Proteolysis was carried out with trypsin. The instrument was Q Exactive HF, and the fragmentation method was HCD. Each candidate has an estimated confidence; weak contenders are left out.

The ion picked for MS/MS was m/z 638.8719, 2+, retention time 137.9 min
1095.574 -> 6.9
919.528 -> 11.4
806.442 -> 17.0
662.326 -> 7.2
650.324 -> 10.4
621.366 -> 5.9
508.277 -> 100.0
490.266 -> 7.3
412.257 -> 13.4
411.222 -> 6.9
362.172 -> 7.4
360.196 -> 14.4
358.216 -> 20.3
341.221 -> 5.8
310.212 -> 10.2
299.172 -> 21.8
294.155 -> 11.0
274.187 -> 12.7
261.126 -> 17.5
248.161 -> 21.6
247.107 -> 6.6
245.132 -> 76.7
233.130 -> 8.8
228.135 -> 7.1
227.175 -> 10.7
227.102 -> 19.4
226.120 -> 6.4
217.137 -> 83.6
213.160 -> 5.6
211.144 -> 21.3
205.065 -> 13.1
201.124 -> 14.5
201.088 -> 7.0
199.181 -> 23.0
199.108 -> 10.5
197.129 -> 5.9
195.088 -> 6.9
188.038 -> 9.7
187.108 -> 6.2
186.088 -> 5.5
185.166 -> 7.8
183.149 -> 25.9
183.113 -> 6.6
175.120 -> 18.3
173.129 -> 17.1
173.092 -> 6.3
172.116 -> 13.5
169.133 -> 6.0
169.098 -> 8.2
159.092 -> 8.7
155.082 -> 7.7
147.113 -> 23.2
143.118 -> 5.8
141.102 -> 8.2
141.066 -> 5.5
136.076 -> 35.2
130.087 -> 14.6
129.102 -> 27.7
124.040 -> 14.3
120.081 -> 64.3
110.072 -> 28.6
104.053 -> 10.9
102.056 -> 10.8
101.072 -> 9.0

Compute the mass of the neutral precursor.
Neutral mass: 1275.729 Da; formula: (m/z − 1.00728) × 2.

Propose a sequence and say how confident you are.
1) MLIINAIPYTK, 0.99

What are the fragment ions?
104.053 → imm(M)
129.102 → y(1)-H2O+
130.087 → y(1)-NH3+
136.076 → imm(Y)
147.113 → y(1)+
183.149 → internal IP-CO
186.088 → internal NA
199.181 → internal LI-CO
211.144 → internal IP
217.137 → a(2)+
227.175 → internal LI
228.135 → internal IN
233.130 → internal PY-CO
245.132 → b(2)+
248.161 → y(2)+
261.126 → internal PY
299.172 → internal INA
341.221 → internal IIN
358.216 → b(3)+
362.172 → internal PYT
411.222 → y(3)+
412.257 → internal IINA
490.266 → y(4)-H2O+
508.277 → y(4)+
621.366 → y(5)+
806.442 → y(7)+
919.528 → y(8)+